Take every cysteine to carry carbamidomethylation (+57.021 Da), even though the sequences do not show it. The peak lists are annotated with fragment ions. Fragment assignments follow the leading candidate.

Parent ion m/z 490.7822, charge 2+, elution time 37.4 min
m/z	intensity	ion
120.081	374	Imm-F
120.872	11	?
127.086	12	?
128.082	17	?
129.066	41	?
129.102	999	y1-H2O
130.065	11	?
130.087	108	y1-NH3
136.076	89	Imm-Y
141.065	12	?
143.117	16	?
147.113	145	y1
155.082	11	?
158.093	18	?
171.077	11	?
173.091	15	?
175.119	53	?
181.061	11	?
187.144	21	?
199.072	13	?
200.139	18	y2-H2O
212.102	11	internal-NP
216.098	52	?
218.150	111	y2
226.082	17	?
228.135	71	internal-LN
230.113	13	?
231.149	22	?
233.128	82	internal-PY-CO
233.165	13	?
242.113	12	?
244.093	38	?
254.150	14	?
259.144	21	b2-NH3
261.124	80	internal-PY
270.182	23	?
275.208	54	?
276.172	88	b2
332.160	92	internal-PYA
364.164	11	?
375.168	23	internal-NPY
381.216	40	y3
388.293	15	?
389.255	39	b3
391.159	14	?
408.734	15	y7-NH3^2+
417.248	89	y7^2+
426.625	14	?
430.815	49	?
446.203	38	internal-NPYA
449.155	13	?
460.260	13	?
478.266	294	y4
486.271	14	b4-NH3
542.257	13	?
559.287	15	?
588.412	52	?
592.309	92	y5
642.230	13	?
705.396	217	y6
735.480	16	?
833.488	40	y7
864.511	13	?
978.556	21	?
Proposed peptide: FKLNPYAK, 99%
Modified residues: none | Calculated mass: 979.5491 Da | Error: +0.8 ppm | Bonds covered: 7 of 7 | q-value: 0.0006 | Peptide ends: one end was not made by the enzyme

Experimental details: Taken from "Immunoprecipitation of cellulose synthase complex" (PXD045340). Organism: Arabidopsis thaliana. The sample: material: seedlings; genotype: expressing LTi6b-GFP; treatment: control bait LTi6b-GFP; time: 10 days old; extract: GFP-Trap immunoprecipitation, on-bead trypsin digest. Proteins were digested with trypsin. Fragmentation was carried out by HCD, with Q Exactive as the instrument.